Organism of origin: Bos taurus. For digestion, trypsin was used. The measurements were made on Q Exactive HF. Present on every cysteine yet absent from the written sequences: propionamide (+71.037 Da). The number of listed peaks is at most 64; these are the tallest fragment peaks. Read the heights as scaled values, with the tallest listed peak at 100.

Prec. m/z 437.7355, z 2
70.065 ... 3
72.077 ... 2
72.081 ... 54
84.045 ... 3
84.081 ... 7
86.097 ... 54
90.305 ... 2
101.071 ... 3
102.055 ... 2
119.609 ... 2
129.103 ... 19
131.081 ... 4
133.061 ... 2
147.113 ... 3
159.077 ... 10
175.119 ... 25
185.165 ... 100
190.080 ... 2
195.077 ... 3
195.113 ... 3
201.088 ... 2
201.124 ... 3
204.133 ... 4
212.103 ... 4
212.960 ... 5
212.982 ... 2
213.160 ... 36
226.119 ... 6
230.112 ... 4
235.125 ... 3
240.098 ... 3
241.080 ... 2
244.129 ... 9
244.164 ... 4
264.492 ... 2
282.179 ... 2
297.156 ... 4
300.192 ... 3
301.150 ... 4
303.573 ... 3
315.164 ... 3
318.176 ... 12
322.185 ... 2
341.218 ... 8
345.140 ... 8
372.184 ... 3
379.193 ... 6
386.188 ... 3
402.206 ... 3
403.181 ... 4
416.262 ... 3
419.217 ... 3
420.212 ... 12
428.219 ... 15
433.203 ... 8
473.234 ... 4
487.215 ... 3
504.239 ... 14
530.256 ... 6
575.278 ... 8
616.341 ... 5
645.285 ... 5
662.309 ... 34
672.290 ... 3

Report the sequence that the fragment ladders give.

Precursor record: m/z 437.7355 | charge 2+ | neutral mass 873.456 Da.

The y series is read from the C-terminus and starts from water plus a proton (19.018):
y1 133.061: +114.043 = N
y2 190.080: +57.019 = G
y3 318.176: +128.096 = K
y4 433.203: +115.027 = D
y5 504.239: +71.036 = A
y6 575.278: +71.039 = A
y7 662.309: +87.031 = S
Beyond the last y ion, up to the whole peptide (MH+): 212.15 = a gap, perhaps L/I + V

b ions, from the N-terminus, starting at a proton (1.007):
b2 213.160: +212.153 = a gap, perhaps L/I + V
b3 300.192: +87.032 = S

Putting the steps together: [gap 212.153]SAADKGN. This is not a full sequence.

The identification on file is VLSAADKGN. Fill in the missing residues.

212.153 Da is VL, whose residues add up to 212.152.
Total: 873.456 Da calculated, 873.456 Da from the precursor.

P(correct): 0.99
Interpreted peaks: 133.061 y1; 190.080 y2; 318.176 y3; 433.203 y4; 504.239 y5; 575.278 y6; 662.309 y7; 213.160 b2; 300.192 b3; 301.150 y3-17; 487.215 y5-17; 645.285 y7-17; 379.193 y8-18^2; 282.179 b3-18; 185.165 a2; 131.081 int(SA-28); 159.077 int(SA); 201.124 int(LS); 212.103 int(SAA-18); 230.112 int(SAA); 244.129 int(DK); 315.164 int(ADK); 345.140 int(SAAD); 372.184 int(ADKG); 72.081 Imm-V; 84.081 Imm-K-17; 86.097 Imm-L/I